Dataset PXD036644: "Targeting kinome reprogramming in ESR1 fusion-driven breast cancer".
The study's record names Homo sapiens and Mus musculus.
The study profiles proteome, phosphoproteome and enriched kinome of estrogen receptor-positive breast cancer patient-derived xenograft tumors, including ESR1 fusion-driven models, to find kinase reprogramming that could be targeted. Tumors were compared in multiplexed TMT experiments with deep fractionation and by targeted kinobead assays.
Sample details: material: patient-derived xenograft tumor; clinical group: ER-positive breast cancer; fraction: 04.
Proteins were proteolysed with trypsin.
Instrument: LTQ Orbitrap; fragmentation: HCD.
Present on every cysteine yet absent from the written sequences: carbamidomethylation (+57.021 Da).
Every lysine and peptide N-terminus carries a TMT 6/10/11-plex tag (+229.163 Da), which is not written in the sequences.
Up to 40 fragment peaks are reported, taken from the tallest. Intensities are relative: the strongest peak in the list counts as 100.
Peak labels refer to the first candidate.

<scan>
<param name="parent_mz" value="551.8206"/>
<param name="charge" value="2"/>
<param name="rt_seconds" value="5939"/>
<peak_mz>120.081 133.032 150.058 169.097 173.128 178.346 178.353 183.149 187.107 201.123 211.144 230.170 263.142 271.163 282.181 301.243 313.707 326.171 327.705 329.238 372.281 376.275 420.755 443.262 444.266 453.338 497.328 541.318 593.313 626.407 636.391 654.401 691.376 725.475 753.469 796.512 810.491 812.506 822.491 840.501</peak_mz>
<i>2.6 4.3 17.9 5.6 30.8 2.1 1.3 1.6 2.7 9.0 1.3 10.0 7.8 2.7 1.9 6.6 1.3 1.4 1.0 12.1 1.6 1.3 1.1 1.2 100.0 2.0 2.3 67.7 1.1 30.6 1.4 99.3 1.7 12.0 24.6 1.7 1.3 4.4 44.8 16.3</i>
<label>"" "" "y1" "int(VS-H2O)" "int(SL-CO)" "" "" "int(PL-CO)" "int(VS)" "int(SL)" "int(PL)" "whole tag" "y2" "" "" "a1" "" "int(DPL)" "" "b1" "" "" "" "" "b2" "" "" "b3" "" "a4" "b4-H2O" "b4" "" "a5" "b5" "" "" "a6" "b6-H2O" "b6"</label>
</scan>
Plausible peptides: {"VDPLVSLM": "very high, 99%"}
Modifications: only the fixed ones; Chemical formula: C47[13C]4H88N9[15N]O14S; Intensity explained: 94%; Backbone bonds with an ion: 7 of 7; Measured neutral mass: 1101.627 Da